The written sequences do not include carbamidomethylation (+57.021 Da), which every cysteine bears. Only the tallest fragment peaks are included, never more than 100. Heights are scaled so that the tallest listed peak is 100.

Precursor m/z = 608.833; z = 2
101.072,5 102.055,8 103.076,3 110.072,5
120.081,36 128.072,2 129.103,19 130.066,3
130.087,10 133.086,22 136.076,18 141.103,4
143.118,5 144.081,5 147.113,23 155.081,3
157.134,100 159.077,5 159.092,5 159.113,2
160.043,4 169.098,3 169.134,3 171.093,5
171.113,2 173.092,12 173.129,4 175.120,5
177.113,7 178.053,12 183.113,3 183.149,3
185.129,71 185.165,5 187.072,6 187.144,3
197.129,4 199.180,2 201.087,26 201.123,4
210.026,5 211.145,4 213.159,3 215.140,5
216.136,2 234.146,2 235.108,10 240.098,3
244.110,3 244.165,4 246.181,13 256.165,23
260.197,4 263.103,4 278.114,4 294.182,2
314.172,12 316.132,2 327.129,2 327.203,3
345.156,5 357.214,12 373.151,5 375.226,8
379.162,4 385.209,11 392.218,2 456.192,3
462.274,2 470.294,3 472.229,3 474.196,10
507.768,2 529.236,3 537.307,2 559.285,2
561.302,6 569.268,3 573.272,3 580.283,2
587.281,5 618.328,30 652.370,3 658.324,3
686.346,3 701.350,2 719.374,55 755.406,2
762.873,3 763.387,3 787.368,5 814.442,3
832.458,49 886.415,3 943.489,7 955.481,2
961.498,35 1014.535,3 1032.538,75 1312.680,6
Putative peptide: ALAELTGWEVK
Assignment confidence: 99%
Theoretical neutral mass: 1215.6499 Da
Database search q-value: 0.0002
Precursor neutral mass: 1215.651 Da
Residues whose order the peaks leave open: A1-L2
Peak identities:
m/z 147.113: y1 +K
m/z 246.181: y2 +V
m/z 375.226: y3 +E
m/z 561.302: y4 +W
m/z 618.328: y5 +G
m/z 719.374: y6 +T
m/z 832.458: y7 +L
m/z 961.498: y8 +E
m/z 1032.538: y9 +A
m/z 185.129: b2 +AL
m/z 256.165: b3 +A
m/z 385.209: b4 +E
m/z 129.103: y1-H2O
m/z 130.087: y1-NH3
m/z 357.214: y3-H2O
m/z 814.442: y7-H2O
m/z 943.489: y8-H2O
m/z 1014.535: y9-H2O
m/z 507.768: y9-H2O++
m/z 157.134: a2
m/z 159.077: TG internal
m/z 173.092: AE-CO internal
m/z 187.144: LT-CO internal
m/z 197.129: LT-H2O internal
m/z 201.087: AE internal
m/z 215.140: LT internal
m/z 244.110: GW internal
m/z 314.172: LAE internal
m/z 316.132: WE internal
m/z 345.156: TGW internal
m/z 373.151: GWE internal
m/z 474.196: TGWE internal
m/z 102.055: E immonium
m/z 159.092: W immonium

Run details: The proteins had been digested by trypsin. Fragment peaks have been charge-reduced to 1+ wherever their charge could be determined.